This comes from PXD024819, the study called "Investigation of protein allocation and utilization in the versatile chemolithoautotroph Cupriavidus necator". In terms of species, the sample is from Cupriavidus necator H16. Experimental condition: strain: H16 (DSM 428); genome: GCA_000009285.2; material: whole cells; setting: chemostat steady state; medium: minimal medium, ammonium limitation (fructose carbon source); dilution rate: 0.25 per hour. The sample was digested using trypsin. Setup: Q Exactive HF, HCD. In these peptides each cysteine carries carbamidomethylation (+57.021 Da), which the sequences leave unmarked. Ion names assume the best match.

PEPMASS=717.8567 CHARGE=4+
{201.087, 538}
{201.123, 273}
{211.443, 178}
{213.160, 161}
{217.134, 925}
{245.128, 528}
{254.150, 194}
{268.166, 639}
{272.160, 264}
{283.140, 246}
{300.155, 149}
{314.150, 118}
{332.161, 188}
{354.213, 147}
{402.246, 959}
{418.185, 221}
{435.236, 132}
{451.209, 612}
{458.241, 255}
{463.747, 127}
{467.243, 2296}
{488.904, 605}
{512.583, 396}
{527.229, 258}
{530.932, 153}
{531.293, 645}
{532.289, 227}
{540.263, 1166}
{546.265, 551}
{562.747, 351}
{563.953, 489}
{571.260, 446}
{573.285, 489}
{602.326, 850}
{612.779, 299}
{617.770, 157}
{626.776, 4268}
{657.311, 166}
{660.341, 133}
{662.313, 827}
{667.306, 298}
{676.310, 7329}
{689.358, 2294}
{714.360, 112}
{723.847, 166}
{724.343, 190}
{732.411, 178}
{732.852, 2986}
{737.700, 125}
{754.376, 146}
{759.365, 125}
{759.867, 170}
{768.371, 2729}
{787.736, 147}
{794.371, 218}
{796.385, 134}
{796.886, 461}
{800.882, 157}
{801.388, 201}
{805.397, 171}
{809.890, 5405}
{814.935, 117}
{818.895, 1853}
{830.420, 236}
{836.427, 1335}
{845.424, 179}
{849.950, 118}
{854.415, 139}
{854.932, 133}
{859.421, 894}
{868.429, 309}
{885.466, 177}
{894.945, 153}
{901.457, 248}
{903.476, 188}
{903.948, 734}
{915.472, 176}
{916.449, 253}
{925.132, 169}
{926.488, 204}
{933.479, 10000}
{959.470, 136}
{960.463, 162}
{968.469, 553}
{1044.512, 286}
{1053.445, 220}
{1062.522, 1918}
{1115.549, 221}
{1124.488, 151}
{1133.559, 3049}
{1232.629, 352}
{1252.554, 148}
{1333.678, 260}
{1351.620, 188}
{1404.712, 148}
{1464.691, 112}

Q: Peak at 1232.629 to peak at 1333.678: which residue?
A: The residue matching the gap of 101.049 is threonine (T), residue mass 101.048.

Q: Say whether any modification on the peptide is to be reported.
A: No, there is none to report.

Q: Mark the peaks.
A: {"402.246": "y(4)", "531.293": "y(5) +E", "602.326": "y(6) +A", "689.358": "y(7) +S", "836.427": "y(8) +F", "933.479": "y(9) +P", "467.243": "y(9)++", "1062.522": "y(10) +E", "1133.559": "y(11) +A", "1232.629": "y(12) +V", "1333.678": "y(13) +T", "1404.712": "y(14) +A", "657.311": "b(6)", "794.371": "b(7) +H", "1053.445": "b(10) +SGD", "527.229": "b(10)++", "1124.488": "b(11) +A", "562.747": "b(11)++", "1252.554": "b(12) +Q", "626.776": "b(12)++", "418.185": "b(12)+++", "1351.620": "b(13) +V", "676.310": "b(13)++", "451.209": "b(13)+++", "1464.691": "b(14) +L", "732.852": "b(14)++", "488.904": "b(14)+++", "768.371": "b(15)++ +A", "512.583": "b(15)+++", "818.895": "b(16)++ +T", "546.265": "b(16)+++", "868.429": "b(17)++ +V", "903.948": "b(18)++ +A", "968.469": "b(19)++ +E", "915.472": "y(9)-H2O", "916.449": "y(9)-NH3", "458.241": "y(9)-H2O++", "1044.512": "y(10)-H2O", "1115.549": "y(11)-H2O", "617.770": "b(12)-H2O++", "667.306": "b(13)-H2O++", "723.847": "b(14)-H2O++", "724.343": "b(14)-NH3++", "759.365": "b(15)-H2O++", "809.890": "b(16)-H2O++", "859.421": "b(17)-H2O++", "894.945": "b(18)-H2O++", "959.470": "b(19)-H2O++", "201.087": "AE internal", "201.123": "TV internal", "213.160": "VL internal", "217.134": "PF-CO internal", "245.128": "PF internal", "254.150": "ATV-H2O internal", "272.160": "ATV internal", "300.155": "VAE internal", "314.150": "PFS-H2O internal", "332.161": "PFS internal", "759.867": "b(15)-H2O++ 13C"}

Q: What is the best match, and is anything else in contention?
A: WRDGAAHSGDAQVLATVAEPFSAEGGLR - confident, 99%

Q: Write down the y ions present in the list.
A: y4, y5, y6, y7, y8, y9, y10, y11, y12, y13 and y14.

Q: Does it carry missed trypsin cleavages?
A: Missed cleavage count: 1; located after R2.

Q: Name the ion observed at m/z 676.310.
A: m/z: 676.310 | Ion: b(13)++ | Description: the first 13 residues (WRDGAAHSGDAQV), charge 2+

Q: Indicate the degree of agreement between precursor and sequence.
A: Error in ppm: +0.9 (calculated m/z 717.8560).